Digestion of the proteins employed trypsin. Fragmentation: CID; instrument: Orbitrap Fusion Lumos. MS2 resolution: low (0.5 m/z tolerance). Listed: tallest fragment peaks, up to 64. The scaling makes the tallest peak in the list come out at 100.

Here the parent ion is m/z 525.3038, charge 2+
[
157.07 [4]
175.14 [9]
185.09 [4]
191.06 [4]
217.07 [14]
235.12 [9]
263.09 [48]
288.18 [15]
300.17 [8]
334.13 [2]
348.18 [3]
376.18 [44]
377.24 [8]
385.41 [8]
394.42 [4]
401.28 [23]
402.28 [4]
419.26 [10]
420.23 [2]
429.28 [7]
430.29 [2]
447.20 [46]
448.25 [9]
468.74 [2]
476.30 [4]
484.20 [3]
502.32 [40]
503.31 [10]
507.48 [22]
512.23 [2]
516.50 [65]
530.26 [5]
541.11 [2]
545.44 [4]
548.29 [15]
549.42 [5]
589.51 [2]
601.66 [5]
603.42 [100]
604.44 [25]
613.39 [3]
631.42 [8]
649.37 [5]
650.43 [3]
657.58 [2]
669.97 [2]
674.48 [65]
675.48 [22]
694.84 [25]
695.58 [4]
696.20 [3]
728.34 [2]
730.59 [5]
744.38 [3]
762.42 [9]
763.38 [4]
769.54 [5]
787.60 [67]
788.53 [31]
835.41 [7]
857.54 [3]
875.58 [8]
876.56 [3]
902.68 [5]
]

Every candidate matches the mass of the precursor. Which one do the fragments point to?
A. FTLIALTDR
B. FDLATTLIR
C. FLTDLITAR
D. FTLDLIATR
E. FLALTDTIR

Which one? B, FDLATTLIR. Number of matched b and y ions: 5 for A, 16 for B, 3 for C, 4 for D and 5 for E.

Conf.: secure
Annotation: 175.14 (y1), 288.18 (y2), 401.28 (y3), 502.32 (y4), 603.42 (y5), 674.48 (y6), 787.60 (y7), 902.68 (y8), 263.09 (b2), 376.18 (b3), 447.20 (b4), 548.29 (b5), 649.37 (b6), 762.42 (b7), 875.58 (b8), 157.07 (y1-H2O), 769.54 (y7-H2O), 385.41 (y7-H2O²⁺), 429.28 (b4-H2O), 530.26 (b5-H2O), 744.38 (b7-H2O), 857.54 (b8-H2O), 235.12 (a2), 348.18 (a3), 419.26 (a4), 516.50 (prec-H2O²⁺), 377.24 (b3 M+1), 402.28 (y3 M+1), 430.29 (b4-H2O M+1), 448.25 (b4 M+1), 503.31 (y4 M+1), 549.42 (b5 M+1), 604.44 (y5 M+1), 675.48 (y6 M+1), 763.38 (b7 M+1), 788.53 (y7 M+1), 876.56 (b8 M+1)